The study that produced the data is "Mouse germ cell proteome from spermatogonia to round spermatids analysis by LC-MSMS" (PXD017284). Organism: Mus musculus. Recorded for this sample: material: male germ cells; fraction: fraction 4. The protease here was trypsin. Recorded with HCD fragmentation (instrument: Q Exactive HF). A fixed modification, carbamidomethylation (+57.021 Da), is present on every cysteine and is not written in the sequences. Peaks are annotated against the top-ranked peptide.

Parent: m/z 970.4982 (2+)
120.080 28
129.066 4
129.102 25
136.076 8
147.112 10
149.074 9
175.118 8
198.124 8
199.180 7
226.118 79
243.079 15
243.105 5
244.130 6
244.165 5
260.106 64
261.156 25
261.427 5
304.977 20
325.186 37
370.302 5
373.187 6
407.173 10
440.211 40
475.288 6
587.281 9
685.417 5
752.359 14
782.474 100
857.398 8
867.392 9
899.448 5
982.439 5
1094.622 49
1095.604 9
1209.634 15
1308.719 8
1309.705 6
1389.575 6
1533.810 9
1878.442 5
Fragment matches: 147.11 [y1]; 261.16 [y2]; 475.29 [y4]; 685.42 [y6]; 782.47 [y7]; 1094.62 [y10]; 1209.63 [y11]; 1308.72 [y12]; 1533.81 [y14]; 260.11 [b2]; 407.17 [b3]; 129.10 [y1-H2O]; 244.13 [y2-NH3]; 243.08 [b2-NH3]; 198.12 [internal-PQ-CO]; 226.12 [internal-PQ]; 325.19 [internal-PQV]; 373.19 [internal-QFP]; 440.21 [internal-PQVD]; 120.08 [immonium F]
Peptide matches:
1. MQFPQVDPSQPPLTINK	very high
Molecular formula: C87H138N22O26S | Theoretical neutral mass: 1938.9873 Da | Share of listed intensity explained: 78% | Protein match: Type II inositol 1,4,5-trisphosphate 5-phosphatase (Inpp5b, Q8K337) | Position in protein: 502-518 | Measured neutral mass: 1938.982 Da | Order taken from the database: M1-Q2, P4-Q5, P8-Q10, P12-L13, T14-I15